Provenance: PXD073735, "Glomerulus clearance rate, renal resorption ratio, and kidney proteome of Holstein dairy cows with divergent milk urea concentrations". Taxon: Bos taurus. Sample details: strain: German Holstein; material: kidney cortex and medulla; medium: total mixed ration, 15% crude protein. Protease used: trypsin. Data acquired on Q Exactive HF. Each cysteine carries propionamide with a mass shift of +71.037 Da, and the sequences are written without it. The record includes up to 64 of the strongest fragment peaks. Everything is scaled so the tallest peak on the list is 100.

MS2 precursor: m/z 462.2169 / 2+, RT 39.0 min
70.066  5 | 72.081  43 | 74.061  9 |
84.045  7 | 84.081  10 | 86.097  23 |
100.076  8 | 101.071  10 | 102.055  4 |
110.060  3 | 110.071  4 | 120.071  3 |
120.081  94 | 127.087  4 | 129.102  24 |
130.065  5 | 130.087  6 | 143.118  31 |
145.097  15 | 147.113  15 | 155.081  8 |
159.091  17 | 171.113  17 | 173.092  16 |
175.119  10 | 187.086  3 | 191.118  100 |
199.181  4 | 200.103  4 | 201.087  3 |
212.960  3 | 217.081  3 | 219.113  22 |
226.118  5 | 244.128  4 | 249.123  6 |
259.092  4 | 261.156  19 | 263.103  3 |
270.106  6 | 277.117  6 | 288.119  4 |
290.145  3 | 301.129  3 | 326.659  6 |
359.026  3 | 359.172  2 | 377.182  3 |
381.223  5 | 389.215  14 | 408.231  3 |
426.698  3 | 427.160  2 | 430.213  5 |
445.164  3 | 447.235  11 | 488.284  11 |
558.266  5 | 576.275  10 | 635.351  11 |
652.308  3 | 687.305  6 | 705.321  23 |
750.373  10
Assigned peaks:
  84.045 immonium E-H2O
  84.081 immonium K-NH3
  102.055 immonium E
  120.081 immonium F
  129.102 y1-H2O
  130.087 y1-NH3
  147.113 y1
  159.091 immonium W
  191.118 a2
  219.113 b2
  244.128 y2-NH3
  249.123 internal FE-CO
  259.092 internal EE
  261.156 y2
  277.117 internal FE
  301.129 internal WN
  426.698 y6²⁺
  430.213 y3-NH3
  447.235 y3
  558.266 y4-H2O
  576.275 y4
  687.305 y5-H2O
  705.321 y5
Shortlist:
#1 AFEEWNK (confidence 0.99)
Formula: C43H58N10O13; Calculated monoisotopic mass: 922.4185 Da; Precursor error: +0.8 ppm; Matched intensity: 55%; Cleavages seen: 6 of 6; Source protein: 6-phosphogluconate dehydrogenase, decarboxylating (PGD, A0A3S5ZPM3); Residues: 295-301; Species: Bos taurus; Residues the ladder does not order: none
Probable co-eluting peptide: ATDFVVDR (2+, m/z 461.73): b2 173.092, y1 175.119, b3 288.119, y2 290.145, y3 389.215, y4 488.284, y5 635.351, y6 750.373